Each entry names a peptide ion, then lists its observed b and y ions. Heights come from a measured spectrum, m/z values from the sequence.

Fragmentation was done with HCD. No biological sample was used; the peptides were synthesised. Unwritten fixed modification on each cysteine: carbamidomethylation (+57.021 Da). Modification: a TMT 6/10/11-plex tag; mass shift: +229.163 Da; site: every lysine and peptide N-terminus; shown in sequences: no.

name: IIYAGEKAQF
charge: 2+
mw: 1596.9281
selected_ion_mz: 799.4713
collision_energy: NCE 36
mzs: [343.2543,456.3383,617.3840,619.4017,652.9026,690.4388,716.9318,722.4398,747.4603,851.4824,876.5028,908.5039,979.5410,1142.6044,1255.6884]
intensities: [1000,620,220,410,130,240,150,230,110,90,210,340,350,360,290]
assignment: ["b1+","b2+","b7++","b3+","b8++","b4+","b9++","y4+","b5+","y5+","b6+","y6+","y7+","y8+","y9+"]

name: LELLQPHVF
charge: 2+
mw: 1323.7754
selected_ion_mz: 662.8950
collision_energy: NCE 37
mzs: [166.0863,265.1547,343.2543,402.2136,472.2969,499.2664,530.8213,580.3555,585.3809,698.4650,826.5236,923.5764]
intensities: [10,10,40,40,140,70,140,20,490,550,1000,10]
assignment: ["y1+","y2+","b1+","y3+","b2+","y4+","b7++","b8++","b3+","b4+","b5+","b6+"]

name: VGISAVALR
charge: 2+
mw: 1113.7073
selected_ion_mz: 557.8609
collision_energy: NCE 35
mzs: [175.1190,288.2030,329.2386,359.2401,386.2601,458.3085,499.3441,529.3456,586.3762,616.3777,657.4133,729.4617,756.4817,786.4832,827.5188,940.6029]
intensities: [1000,40,410,60,170,20,160,70,160,170,500,60,410,550,500,160]
assignment: ["y1+","y2+","b1+","y3+","b2+","y4+","b3+","y5+","b4+","y6+","b5+","y7+","b6+","y8+","b7+","b8+"]

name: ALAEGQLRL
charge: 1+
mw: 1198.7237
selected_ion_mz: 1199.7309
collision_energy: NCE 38
mzs: [288.2030,301.2073,401.2871,414.2914,485.3285,586.3671,614.3711,671.3926,715.4097,786.4468,799.4511,912.5352,1068.6364]
intensities: [130,880,80,930,710,1000,800,470,60,60,930,360,190]
assignment: ["y2+","b1+","y3+","b2+","b3+","y5+","b4+","b5+","y6+","y7+","b6+","b7+","b8+"]

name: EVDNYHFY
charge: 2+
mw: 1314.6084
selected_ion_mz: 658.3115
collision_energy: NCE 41
mzs: [182.0812,329.1496,359.2128,458.2812,466.2085,573.3082,687.3511,850.4144]
intensities: [30,30,160,100,20,690,1000,330]
assignment: ["y1+","y2+","b1+","b2+","y3+","b3+","b4+","b5+"]

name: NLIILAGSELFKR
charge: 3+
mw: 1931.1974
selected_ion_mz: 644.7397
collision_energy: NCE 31
mzs: [175.1190,266.6920,340.2263,344.2131,396.7683,457.2972,461.2896,504.8056,532.3768,533.3163,568.8349,570.3813,625.3770,679.4453,681.9189,683.4653,738.4610,792.5293,795.0031,796.5494,867.5865,879.5501,921.5719,924.6080,1008.6039,1011.6400,1065.6254,1136.6625,1140.6826,1249.7466,1253.7666,1362.8307,1400.8351]
intensities: [450,30,50,390,1000,460,50,50,30,140,240,630,390,80,600,710,600,80,470,340,190,570,50,100,60,70,190,180,240,100,30,50,20]
assignment: ["y1+","y2++","y3++","b1+","y4++","b2+","y5++","y6++","y2+","y7++","y8++","b3+","y9++","y3+","y10++","b4+","y11++","y4+","y12++","b5+","b6+","b12++","y5+","b7+","y6+","b8+","y7+","y8+","b9+","y9+","b10+","y10+","b11+"]

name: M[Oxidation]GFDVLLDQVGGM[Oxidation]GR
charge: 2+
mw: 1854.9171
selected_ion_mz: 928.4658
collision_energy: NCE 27
mzs: [175.1190,377.2056,493.2188,581.2955,696.3224,720.3458,795.3909,835.3727,908.4749,948.4567,1021.5590,1061.5408,1136.5859,1160.6093]
intensities: [77,308,154,154,615,1000,154,154,154,154,77,77,461,308]
assignment: ["y1+","b1+","y5+","b3+","b4+","y7+","b5+","y8+","b6+","y9+","b7+","y10+","b8+","y11+"]

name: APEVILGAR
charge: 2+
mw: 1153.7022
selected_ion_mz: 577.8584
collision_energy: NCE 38
mzs: [175.1190,246.1561,301.2073,303.1775,398.2601,416.2616,427.7584,527.3027,529.3456,626.3711,628.4141,739.4551,757.4567,852.5392,854.5094,909.5607,980.5978]
intensities: [610,40,1000,100,20,80,30,190,50,320,140,210,30,60,480,60,50]
assignment: ["y1+","y2+","b1+","y3+","b2+","y4+","y8++","b3+","y5+","b4+","y6+","b5+","y7+","b6+","y8+","b7+","b8+"]